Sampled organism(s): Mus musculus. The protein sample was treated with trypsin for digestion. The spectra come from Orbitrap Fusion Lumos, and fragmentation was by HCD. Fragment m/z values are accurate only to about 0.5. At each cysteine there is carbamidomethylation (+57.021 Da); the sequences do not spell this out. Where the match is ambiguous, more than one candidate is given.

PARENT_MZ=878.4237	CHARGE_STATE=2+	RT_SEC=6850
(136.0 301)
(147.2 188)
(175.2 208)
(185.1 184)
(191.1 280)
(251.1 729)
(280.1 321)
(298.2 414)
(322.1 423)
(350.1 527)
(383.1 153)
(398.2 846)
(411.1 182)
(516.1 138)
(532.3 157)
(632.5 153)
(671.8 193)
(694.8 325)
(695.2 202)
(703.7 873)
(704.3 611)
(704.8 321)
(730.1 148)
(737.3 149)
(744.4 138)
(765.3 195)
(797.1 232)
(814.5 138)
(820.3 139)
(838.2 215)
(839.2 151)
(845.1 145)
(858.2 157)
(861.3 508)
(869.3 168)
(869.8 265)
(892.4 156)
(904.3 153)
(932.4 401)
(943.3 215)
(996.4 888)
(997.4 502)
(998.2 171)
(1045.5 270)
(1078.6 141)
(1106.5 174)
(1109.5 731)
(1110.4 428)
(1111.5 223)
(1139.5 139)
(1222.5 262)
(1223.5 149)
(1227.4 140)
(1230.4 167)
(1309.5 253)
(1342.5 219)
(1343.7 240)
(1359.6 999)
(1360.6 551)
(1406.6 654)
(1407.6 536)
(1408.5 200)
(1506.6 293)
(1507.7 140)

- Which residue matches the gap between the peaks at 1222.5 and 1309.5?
  Gap of 87.0 observed, consistent with residue mass 87.0 for serine (S).

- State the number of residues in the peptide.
  Residues: 15.

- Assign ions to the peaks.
  175.2 = y1 | 737.3 = y6 | 838.2 = y7 | 996.4 = y9 | 1109.5 = y10 | 1222.5 = y11 | 1309.5 = y12 | 1406.6 = y13 | 703.7 = y13++ | 797.1 = y14++ | 350.1 = b2 | 820.3 = y7-H2O | 516.1 = b4-H2O | 322.1 = a2 | 869.3 = prec-H2O++ | 997.4 = y9 isotope | 1110.4 = y10 isotope | 1223.5 = y11 isotope | 1407.6 = y13 isotope

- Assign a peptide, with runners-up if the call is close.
  YWPSILGTTTM[Oxidation]ANER (0.99)

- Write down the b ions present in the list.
  b2.